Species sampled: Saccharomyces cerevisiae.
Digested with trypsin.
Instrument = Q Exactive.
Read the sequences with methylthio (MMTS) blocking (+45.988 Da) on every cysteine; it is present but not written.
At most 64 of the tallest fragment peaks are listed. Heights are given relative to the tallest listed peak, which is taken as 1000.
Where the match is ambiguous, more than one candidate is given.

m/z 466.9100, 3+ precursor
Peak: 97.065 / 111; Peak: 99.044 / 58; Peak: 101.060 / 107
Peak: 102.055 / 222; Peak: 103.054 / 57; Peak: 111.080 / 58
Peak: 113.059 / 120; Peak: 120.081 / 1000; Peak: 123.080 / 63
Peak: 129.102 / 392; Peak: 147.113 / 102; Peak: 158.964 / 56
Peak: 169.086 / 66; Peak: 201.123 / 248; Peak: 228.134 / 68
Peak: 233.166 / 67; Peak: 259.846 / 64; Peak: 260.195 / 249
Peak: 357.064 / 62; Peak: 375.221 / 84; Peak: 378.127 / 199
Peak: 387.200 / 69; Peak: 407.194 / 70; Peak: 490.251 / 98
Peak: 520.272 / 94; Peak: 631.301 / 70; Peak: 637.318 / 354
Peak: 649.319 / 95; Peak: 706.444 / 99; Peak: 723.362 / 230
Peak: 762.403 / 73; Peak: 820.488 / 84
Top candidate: KYDIEIFDDLK (99%)
Modified residues: none; Monoisotopic mass: 1397.7078 Da; Mass error: +0.2 ppm; Explained intensity: 65%; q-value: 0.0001; Stretches of unproven order: K1-D3
Explained peaks:
ion	m/z
y1	147.11
y2	260.20
y3	375.22
y4	490.25
y5	637.32
b3	407.19
b4	520.27
b5	649.32
b6	762.40
y1-H2O	129.10
b5-H2O	631.30
int(FDD)	378.13
Imm-E	102.06
Imm-F	120.08